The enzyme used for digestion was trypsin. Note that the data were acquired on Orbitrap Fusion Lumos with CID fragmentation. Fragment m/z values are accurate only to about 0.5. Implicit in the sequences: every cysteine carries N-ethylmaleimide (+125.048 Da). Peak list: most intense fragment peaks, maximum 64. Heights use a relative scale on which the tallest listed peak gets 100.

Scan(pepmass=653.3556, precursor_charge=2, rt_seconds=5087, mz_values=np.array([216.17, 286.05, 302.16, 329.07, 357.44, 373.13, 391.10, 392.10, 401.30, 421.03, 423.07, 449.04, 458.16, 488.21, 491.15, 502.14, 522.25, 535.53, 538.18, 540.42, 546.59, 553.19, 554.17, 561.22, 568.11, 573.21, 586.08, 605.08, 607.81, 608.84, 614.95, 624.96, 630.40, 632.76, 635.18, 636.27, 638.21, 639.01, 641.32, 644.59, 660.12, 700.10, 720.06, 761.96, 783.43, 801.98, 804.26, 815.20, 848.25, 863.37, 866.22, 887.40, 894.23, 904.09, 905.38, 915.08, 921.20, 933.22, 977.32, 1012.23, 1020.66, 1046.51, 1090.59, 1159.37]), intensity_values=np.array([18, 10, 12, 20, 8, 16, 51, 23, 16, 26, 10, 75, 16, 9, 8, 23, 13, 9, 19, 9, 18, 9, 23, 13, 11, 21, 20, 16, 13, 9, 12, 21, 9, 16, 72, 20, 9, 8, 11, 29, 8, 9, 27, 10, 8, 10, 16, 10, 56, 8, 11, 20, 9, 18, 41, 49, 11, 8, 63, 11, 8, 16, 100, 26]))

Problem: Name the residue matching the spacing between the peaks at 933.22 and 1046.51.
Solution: gap=113.29; residue=leucine or isoleucine (L/I); residue mass=113.08

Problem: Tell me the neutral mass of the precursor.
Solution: Using (m/z − 1.00728) × 2, the mass is 1304.697 Da.

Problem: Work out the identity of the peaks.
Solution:
329.07 → b3
373.13 → y3
458.16 → b4
502.14 → y4
568.11 → b6-H2O
573.21 → y5
586.08 → b6
720.06 → y6
804.26 → b8
848.25 → y8
933.22 → b9
977.32 → y9
1046.51 → b10
1090.59 → y10
1159.37 → b11

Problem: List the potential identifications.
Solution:
1. SQIEGAFAELIK (prob. 99%)

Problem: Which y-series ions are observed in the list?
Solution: y3, y4, y5, y6, y8, y9 and y10.